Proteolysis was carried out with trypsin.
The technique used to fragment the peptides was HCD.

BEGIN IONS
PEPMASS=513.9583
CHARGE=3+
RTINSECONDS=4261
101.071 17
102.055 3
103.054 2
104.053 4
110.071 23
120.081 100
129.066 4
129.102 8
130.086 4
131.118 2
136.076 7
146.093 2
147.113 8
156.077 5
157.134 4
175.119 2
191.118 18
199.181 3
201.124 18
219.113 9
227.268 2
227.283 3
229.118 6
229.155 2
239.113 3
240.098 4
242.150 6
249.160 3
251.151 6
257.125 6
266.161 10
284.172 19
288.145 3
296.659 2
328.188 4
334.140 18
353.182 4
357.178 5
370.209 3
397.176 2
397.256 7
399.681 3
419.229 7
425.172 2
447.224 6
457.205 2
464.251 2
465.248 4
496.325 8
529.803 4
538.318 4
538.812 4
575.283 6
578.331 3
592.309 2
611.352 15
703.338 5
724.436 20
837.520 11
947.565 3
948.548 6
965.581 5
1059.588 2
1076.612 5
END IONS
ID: FADIQQLLDVLHK
Certainty: secure, 99%
Elemental formula: C71H114N18O20
Calculated mass: 1538.8457 Da
Error: +4.8 ppm
Bond coverage: 11 of 12
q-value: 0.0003
Precursor neutral mass: 1538.853 Da
Order taken from the database: F1-A2
Fragment assignments: 120.08 (F immonium); 110.07 (H immonium); 724.44 (y6); 284.17 (y2); 191.12 (a2); 334.14 (b3); 201.12 (internal DI-CO); 101.07 (Q immonium); 611.35 (y5); 837.52 (y7); 266.16 (y2-H2O); 219.11 (b2); 496.33 (y4); 147.11 (y1); 129.10 (y1-H2O); 419.23 (a4); 397.26 (y3); 229.12 (internal DI); 447.22 (b4); 251.15 (internal LH); 257.13 (internal QQ); 242.15 (internal IQ); 948.55 (y8-NH3); 575.28 (b5); 1076.61 (y9-NH3); 703.34 (b6); 357.18 (internal DIQ); 965.58 (y8); 538.81 (y9-NH3++); 130.09 (y1-NH3); 465.25 (internal DVLH); 538.32 (y9-H2O++); 328.19 (internal LDV); 370.21 (internal IQQ); 947.57 (y8-H2O)